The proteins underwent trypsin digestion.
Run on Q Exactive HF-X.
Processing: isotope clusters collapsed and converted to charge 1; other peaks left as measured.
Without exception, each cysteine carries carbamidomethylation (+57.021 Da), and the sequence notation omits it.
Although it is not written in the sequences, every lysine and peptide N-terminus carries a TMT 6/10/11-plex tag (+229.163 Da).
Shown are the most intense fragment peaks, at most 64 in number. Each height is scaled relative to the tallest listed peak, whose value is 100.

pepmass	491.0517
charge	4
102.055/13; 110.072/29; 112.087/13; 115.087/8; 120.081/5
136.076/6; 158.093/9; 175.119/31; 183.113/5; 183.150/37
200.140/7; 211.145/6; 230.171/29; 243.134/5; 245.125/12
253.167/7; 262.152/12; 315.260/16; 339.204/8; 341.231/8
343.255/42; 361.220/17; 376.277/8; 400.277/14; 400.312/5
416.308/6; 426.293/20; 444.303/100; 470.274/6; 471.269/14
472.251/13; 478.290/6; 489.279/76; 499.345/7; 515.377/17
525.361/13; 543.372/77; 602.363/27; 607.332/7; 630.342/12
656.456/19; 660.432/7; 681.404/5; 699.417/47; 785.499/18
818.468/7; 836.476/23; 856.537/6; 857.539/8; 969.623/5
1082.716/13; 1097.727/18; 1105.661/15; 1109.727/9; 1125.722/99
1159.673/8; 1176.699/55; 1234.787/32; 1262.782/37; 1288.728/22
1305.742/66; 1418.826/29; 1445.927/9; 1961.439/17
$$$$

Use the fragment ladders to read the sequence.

Charge 4+ and m/z 491.0517 put the neutral mass of the precursor at 1960.178 Da.

y-ion series, C-terminus onward, starting at 19.018 (water plus a proton):
y1 175.119: +156.101 = R
y2 262.152: +87.033 = S
y3 361.220: +99.068 = V
y4 489.279: +128.059 = Q
y5 602.363: +113.084 = L/I
y6 699.417: +97.054 = P
y7 836.476: +137.059 = H
y9 1105.661: +269.185 = possibly L/I + R
y10 1176.699: +71.038 = A
y11 1305.742: +129.043 = E
y12 1418.826: +113.084 = L/I
From the end of the y ladder to the whole peptide (MH+): 542.36 = an unresolved gap

b ladder from the N-terminus, baseline proton = 1.007:
b1 343.255: +342.248 = L/I with the terminal +229.16
b2 444.303: +101.048 = T
b3 543.372: +99.069 = V
b4 656.456: +113.084 = L/I
b5 785.499: +129.043 = E
b6 856.537: +71.038 = A
b7 969.623: +113.086 = L/I
b8 1125.722: +156.099 = R
b9 1262.782: +137.060 = H

matched_peptide = ITVLEALRHPIQVSR; calculated_mass = 1960.178 Da. These steps cannot tell L from I.

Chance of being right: 99%
Explained peaks: {"b2+": 444.303, "b8+": 1125.722, "b3+": 543.372, "y4+": 489.279, "y11+": 1305.742, "y10+": 1176.699, "y6+": 699.417, "b1+": 343.255, "b9+": 1262.782, "PI-CO internal": 183.150, "a9+": 1234.787, "y1+": 175.119, "Imm-H": 110.072, "y12+": 1418.826, "intact tag": 230.171, "y5+": 602.363, "y7+": 836.476, "b2-H2O+": 426.293, "b4+": 656.456, "b5+": 785.499, "a8+": 1097.727, "a3+": 515.377, "y3+": 361.220, "a1+": 315.260, "y9+": 1105.661, "y4-H2O+": 471.269, "b3-H2O+": 525.361, "Imm-E": 102.055, "y4-NH3+": 472.251, "Imm-R-NH3": 112.087, "y2-NH3+": 245.125, "y2+": 262.152, "y1-NH3+": 158.093, "ALR internal": 341.231, "y10-NH3+": 1159.673, "PIQ internal": 339.204, "y7-H2O+": 818.468, "EALR internal": 470.274, "b6+": 856.537, "PI internal": 211.145, "a2+": 416.308, "ALRH internal": 478.290, "LE internal": 243.134, "y6-H2O+": 681.404, "b7+": 969.623}